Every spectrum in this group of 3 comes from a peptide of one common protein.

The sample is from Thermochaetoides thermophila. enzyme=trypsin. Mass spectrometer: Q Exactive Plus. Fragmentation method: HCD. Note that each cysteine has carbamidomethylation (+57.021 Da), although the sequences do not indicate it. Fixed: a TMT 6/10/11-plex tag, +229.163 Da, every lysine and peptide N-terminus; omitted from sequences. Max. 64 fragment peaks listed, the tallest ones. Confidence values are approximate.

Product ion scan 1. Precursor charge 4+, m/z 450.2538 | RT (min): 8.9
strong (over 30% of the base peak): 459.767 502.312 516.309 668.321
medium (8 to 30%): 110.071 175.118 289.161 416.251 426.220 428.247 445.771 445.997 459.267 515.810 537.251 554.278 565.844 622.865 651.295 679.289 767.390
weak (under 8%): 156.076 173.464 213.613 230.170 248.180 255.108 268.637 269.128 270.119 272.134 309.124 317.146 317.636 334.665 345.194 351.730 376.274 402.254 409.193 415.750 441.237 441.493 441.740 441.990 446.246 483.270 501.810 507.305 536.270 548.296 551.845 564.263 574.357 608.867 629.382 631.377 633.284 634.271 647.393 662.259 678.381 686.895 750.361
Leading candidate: DKESIVNQHNR 99%
Ions assigned:
110.071 → imm. H
175.118 → y1
213.613 → y3++
230.170 → cleaved tag
269.128 → y4-NH3++
272.134 → y2-NH3
289.161 → y2
334.665 → y5++
345.194 → b1
351.730 → b2++
409.193 → y3-NH3
416.251 → b3++
426.220 → y3
445.997 → precursor-NH3++++
446.246 → precursor-NH3++++ 13C
459.767 → b4++
507.305 → b5-H2O++
516.309 → b5++
536.270 → y4-H2O
537.251 → y4-NH3
554.278 → y4
565.844 → b6++
622.865 → b7++
651.295 → y5-NH3
668.321 → y5
678.381 → b8-NH3++
686.895 → b8++
750.361 → y6-NH3
767.390 → y6

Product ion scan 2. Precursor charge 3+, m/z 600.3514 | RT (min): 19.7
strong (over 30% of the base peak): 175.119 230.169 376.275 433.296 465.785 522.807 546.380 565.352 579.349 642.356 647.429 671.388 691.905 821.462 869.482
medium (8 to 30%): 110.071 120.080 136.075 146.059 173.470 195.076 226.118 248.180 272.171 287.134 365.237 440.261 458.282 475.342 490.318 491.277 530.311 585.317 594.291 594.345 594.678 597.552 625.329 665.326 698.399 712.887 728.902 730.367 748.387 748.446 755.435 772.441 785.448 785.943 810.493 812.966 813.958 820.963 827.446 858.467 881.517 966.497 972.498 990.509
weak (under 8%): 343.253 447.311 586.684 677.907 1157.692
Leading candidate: LDKDNIPQLER 99%
Ions assigned:
175.119 → y1
230.169 → cleaved tag
287.134 → y2-NH3
343.253 → b1
458.282 → b2
465.785 → b4++
522.807 → b5++
579.349 → b6++
594.345 → precursor-H2O+++
594.678 → precursor-NH3+++
625.329 → y5-NH3
642.356 → y5
671.388 → y9++
691.905 → b8++
728.902 → y10++
748.446 → b9++
755.435 → y6
812.966 → b10++
869.482 → y7
966.497 → y8-H2O
1157.692 → b6

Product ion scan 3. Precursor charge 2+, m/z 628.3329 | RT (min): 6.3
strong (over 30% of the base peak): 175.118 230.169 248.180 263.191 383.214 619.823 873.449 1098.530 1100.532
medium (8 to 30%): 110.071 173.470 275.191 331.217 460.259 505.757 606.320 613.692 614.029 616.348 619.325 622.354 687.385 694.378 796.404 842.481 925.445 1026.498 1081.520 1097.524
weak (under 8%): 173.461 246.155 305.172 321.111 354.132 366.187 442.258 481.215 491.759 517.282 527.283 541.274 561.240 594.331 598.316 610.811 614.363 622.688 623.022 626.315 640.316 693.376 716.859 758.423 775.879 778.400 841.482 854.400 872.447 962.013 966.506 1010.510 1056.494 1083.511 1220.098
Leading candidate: TEGVAADHAR 99%
Ions assigned:
110.071 → imm. H
175.118 → y1
230.169 → cleaved tag
246.155 → y2
331.217 → b1
366.187 → y3-NH3
383.214 → y3
460.259 → b2
481.215 → y4-NH3
505.757 → b8++
517.282 → b3
541.274 → b9++
616.348 → b4
619.325 → precursor-H2O++
619.823 → precursor-NH3++
640.316 → y6
687.385 → b5
758.423 → b6
778.400 → y8-H2O
796.404 → y8
873.449 → b7
925.445 → y9
1010.510 → b8

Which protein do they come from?
Sorting nexin MVP1 (CTHT_0072190, G0SFU7, Chaetomium thermophilum).

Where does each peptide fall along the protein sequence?
TEGVAADHAR (522-531), LDKDNIPQLER (610-620), DKESIVNQHNR (655-665).

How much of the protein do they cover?
The protein has 723 residues and they cover 32 of them (4%).